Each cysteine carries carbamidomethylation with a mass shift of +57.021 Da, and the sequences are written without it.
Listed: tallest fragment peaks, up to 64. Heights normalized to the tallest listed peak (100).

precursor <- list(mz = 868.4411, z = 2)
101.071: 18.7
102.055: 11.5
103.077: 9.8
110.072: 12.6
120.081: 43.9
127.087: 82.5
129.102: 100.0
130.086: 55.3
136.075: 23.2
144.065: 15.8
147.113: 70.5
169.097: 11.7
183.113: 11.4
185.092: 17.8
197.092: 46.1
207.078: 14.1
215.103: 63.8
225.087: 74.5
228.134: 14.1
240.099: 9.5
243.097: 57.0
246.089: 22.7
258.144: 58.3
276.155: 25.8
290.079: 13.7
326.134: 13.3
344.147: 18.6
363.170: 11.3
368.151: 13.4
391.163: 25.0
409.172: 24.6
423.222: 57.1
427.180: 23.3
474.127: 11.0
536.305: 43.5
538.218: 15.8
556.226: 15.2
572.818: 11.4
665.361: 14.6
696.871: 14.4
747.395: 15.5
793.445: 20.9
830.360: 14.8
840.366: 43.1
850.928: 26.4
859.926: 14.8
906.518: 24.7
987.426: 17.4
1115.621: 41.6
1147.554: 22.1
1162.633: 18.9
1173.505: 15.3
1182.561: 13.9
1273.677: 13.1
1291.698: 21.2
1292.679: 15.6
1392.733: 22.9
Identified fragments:
147.113	y1 +K
276.155	y2 +E
423.222	y3 +F
536.305	y4 +L
793.445	y6 +KE
1291.698	y10
1392.733	y11 +T
696.871	y11^2+
747.395	y12^2+ +T
243.097	b2 +[Acetyl]-EA
344.147	b3 +T
129.102	y1-H2O
130.086	y1-NH3
258.144	y2-H2O
572.818	y9-H2O^2+
1273.677	y10-H2O
225.087	b2-H2O
326.134	b3-H2O
427.180	b4-H2O
556.226	b5-H2O
1182.561	b10-H2O
144.065	a1
215.103	a2
859.926	p-NH3^2+
101.071	Q immonium
102.055	E immonium
120.081	F immonium
Putative IDs:
  [Acetyl]-EATTEQQLKELFEK [80%]
  something unlisted [20%]

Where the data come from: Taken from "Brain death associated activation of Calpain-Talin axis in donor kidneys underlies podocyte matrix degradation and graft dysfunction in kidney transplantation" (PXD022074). The origin of the sample is Homo sapiens. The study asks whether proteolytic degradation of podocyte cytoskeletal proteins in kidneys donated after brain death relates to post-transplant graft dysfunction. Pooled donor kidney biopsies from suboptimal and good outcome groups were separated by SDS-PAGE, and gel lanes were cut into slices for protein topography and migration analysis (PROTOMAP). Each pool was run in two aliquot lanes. Recorded for this sample: run type: fraction series; material: kidney cortex biopsy, pooled; fraction: gel slice 14. Proteolysis: trypsin. Mass spectrometer: Q Exactive HF.